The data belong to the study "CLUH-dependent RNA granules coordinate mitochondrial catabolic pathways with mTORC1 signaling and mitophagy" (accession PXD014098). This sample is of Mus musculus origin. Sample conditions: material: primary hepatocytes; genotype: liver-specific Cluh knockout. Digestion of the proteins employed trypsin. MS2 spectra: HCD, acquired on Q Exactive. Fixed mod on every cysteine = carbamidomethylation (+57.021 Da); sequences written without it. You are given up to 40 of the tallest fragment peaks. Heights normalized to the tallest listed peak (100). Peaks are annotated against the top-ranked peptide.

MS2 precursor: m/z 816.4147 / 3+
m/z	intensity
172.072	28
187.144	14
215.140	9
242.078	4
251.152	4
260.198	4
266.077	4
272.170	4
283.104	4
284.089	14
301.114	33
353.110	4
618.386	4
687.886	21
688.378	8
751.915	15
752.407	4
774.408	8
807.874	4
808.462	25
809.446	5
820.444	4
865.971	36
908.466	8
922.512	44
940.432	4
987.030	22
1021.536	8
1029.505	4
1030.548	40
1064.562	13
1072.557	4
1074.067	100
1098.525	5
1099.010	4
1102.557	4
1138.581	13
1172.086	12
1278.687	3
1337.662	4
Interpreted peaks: y2 = 260.198, y6 = 618.386, y8 = 820.444, y13^2+ = 687.886, y14^2+ = 751.915, y15^2+ = 808.462, y16^2+ = 865.971, y17^2+ = 922.512, y18^2+ = 987.030, y19^2+ = 1030.548, y20^2+ = 1074.067, y21^2+ = 1138.581, b2 = 172.072, b3 = 301.114, y19-H2O^2+ = 1021.536, b3-H2O = 283.104, b3-NH3 = 284.089, int(TL-CO) = 187.144, int(TL) = 215.140
Proposed sequence: NGESSELDLQGIRIDSDISGTLK
Assignment confidence: confident
Modifications: none; Precursor mass error: +1.4 ppm; Bonds covered: 12 of 22; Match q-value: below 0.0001; Protein match: Protein canopy homolog 2 (Cnpy2, Q9QXT0); Taxon: Mus musculus; Observed mass: 2446.222 Da